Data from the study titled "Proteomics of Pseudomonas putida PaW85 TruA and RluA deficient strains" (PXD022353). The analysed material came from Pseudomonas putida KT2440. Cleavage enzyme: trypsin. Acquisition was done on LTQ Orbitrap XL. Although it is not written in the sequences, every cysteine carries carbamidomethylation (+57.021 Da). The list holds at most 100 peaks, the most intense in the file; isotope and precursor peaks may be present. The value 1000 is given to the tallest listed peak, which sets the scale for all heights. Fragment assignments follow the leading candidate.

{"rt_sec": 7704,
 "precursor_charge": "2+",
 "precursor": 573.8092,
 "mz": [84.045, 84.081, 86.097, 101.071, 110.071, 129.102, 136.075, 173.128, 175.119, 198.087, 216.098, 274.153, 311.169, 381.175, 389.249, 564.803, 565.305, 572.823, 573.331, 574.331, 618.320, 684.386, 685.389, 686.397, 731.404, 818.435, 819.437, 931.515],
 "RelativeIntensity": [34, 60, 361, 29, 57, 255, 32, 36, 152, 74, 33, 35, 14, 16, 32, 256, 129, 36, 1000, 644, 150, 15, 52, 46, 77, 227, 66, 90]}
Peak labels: 175.119 = y1, 389.249 = y3, 618.320 = y5, 731.404 = y6, 818.435 = y7, 931.515 = y8, 216.098 = b2, 198.087 = b2-H2O, 311.169 = b3-H2O, 101.071 = a1, 564.803 = prec-H2O²⁺, 84.045 = immonium Q-NH3, 86.097 = immonium L/I, 565.305 = prec-H2O²⁺ M+1, 819.437 = y7 M+1
Candidate: QSISLNDLTR
Reliability: 0.99
Modifications: none
Precursor error: -0.2 ppm
Cleavages seen: 6 of 9
Protein match: Type II toxin-antitoxin system HicB family antitoxin (PP_3899, Q88G27)
Protein positions: 90-99
Order not fixed by the main ion series: Q1-S2, N6-D7, L8-T9